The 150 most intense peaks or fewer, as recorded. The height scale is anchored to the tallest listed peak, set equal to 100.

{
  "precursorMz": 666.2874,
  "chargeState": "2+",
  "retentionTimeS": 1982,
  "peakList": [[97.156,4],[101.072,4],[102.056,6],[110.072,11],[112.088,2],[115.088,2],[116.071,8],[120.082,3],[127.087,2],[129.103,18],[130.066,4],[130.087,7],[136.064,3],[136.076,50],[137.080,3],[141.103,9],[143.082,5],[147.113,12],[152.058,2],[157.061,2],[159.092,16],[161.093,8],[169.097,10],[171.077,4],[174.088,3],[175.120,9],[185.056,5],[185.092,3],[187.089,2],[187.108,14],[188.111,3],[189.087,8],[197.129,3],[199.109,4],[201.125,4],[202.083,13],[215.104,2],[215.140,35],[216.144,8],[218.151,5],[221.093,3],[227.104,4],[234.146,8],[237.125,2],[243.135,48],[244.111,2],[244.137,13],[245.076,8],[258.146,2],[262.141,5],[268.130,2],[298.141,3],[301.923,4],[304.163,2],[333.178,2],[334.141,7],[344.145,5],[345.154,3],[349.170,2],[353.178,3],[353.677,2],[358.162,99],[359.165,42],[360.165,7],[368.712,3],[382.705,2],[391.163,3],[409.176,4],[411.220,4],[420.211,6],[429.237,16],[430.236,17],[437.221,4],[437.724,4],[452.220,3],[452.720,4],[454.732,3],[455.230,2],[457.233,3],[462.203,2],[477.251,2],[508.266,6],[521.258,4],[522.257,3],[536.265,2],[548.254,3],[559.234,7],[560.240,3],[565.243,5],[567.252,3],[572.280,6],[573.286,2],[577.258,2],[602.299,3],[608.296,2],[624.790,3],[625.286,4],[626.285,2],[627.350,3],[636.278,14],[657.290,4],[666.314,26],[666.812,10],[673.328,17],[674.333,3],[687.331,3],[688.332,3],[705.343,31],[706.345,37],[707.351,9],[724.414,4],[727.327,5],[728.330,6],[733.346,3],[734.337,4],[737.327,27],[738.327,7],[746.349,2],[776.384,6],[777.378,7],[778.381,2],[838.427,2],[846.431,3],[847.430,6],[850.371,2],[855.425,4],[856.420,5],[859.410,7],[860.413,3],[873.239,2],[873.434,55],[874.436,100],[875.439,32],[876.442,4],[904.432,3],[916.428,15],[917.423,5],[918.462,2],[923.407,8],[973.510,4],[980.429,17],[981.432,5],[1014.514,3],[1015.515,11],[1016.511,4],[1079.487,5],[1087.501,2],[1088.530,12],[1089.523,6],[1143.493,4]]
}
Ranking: {"STYGWTANM(+15.99)ER": "99%"}
Modifications: oxidation on M9; Chemical formula: C56H82N16O20S; Calculated monoisotopic mass: 1330.5612 Da; Precursor error: -0.7 ppm; Explained intensity: 21%; Bond coverage: 8 of 10; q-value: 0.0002; Neutral mass: 1330.560 Da; Order not shown by the fragments: S1-T2, N8-M9
Peak identities:
y1 175.120
y2 304.163
y4 565.243
y5 636.278
y6 737.327
y7 923.407
y7^2+ 462.203
y8 980.429
y9 1143.493
b2 189.087
b4 409.176
y5-CH4SO 572.280
y6-CH4SO 673.328
y7-CH4SO 859.410
y8-CH4SO 916.428
y9-CH4SO 1079.487
b2-H2O 171.077
b3-H2O 334.141
b4-H2O 391.163
a2 161.093
p-H2O^2+ 657.290
imm. E 102.056
imm. R-NH3 112.088
imm. Y 136.076
imm. W 159.092
imm. Y iso1 137.080
y5-CH4SO iso1 573.286
y6-CH4SO iso1 674.333
y6 iso1 738.327
y7-CH4SO iso1 860.413
y8 iso1 981.432
Probable second peptide in the scan: IEDVPAPSTSADK (2+), giving y1 147.113, b2 243.135, y2 262.141, y3 333.178, b3 358.162, y4 420.211, b4 457.233, y5 521.258, y7 705.343, y8 776.384, y9 873.434

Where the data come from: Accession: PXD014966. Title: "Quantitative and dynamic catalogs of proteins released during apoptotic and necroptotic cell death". The sample analysed here came from Homo sapiens. Protease used: trypsin. The technique used to fragment the peptides was HCD.